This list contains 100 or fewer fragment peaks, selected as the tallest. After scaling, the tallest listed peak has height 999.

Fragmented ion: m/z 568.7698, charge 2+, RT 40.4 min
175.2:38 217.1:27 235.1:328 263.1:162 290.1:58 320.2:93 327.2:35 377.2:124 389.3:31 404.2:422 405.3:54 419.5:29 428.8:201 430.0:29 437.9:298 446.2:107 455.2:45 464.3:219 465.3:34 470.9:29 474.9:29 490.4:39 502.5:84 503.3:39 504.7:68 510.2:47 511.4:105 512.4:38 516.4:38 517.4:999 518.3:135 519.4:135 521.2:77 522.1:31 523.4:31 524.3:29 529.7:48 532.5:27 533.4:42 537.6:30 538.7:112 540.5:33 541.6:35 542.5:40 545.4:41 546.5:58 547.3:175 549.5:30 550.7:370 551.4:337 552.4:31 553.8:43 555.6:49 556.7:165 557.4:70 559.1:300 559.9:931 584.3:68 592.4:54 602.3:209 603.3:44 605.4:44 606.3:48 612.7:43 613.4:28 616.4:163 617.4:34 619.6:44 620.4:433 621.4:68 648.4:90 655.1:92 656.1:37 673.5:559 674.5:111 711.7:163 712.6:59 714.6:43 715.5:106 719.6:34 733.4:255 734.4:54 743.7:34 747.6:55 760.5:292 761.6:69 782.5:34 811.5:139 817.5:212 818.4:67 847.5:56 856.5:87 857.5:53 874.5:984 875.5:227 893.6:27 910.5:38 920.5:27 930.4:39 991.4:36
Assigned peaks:
  175.2 y1
  235.1 a2
  263.1 b2
  290.1 y2
  320.2 b3
  377.2 b4
  404.2 y3
  405.3 y3 M+1
  437.9 y9 2+
  446.2 b5-H2O
  464.3 b5
  465.3 b5 M+1
  502.5 y10-H2O 2+
  511.4 y10 2+
  517.4 y4
  518.3 y4 M+1
  521.2 b6
  522.1 b6 M+1
  559.9 prec-H2O 2+
  602.3 b7-H2O
  603.3 b7-H2O M+1
  616.4 y5
  617.4 y5 M+1
  620.4 b7
  621.4 b7 M+1
  673.5 y6
  674.5 y6 M+1
  715.5 b8-H2O
  733.4 b8
  734.4 b8 M+1
  760.5 y7
  761.6 y7 M+1
  817.5 y8
  818.4 y8 M+1
  847.5 b9
  856.5 y9-H2O
  874.5 y9
  875.5 y9 M+1
Call: DFGGSGVINDR (confidence 0.99)
Calculated monoisotopic mass: 1135.5258 Da; Explained intensity: 66%; Source protein: 1,4-alpha-glucan branching enzyme (SAMN02745229_00033, A0A1M5PM82); Position in protein: 671-681; Neutral mass: 1135.525 Da

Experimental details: Proteins were proteolysed with trypsin. The fragments were produced by CID. Low-resolution MS/MS; allow 0.5 m/z on fragment masses.